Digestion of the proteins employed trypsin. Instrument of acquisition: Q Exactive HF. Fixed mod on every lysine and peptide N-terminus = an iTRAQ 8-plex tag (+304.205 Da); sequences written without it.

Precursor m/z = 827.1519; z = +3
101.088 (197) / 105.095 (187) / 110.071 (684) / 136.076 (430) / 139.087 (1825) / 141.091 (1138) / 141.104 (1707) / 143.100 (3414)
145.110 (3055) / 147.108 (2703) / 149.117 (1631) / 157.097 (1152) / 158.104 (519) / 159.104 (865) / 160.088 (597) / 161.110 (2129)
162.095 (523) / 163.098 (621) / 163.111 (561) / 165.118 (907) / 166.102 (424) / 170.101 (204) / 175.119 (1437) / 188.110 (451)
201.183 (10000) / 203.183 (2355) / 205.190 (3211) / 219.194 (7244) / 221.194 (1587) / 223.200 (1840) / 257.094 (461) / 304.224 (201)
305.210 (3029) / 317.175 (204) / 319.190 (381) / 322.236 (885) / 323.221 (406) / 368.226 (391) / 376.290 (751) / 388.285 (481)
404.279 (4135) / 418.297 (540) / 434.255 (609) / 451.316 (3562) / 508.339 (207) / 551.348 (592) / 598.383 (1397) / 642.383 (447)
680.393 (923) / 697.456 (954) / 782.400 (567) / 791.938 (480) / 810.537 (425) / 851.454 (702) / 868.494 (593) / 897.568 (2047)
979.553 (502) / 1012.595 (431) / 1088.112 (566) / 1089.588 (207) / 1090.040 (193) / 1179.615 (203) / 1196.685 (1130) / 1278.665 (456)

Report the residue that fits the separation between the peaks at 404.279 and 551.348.
The interval measures 147.069 and matches phenylalanine (F), residue mass 147.068.

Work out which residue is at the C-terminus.
Residue: lysine (K).

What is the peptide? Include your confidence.
1. VFEGNKPSN(+0.98)SIVFK	very high

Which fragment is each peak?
{"404.279": "b1", "451.316": "y1", "305.210": "tag ion", "897.568": "y5", "598.383": "y2", "1196.685": "y8", "697.456": "y3", "680.393": "b3", "376.290": "a1", "851.454": "b5", "551.348": "b2", "791.938": "b9^2+", "642.383": "b6^2+", "1012.595": "y6", "810.537": "y4"}

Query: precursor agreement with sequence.
By calculation the m/z is 827.1490, which means an error of +3.6 ppm.

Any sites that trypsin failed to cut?
No, none.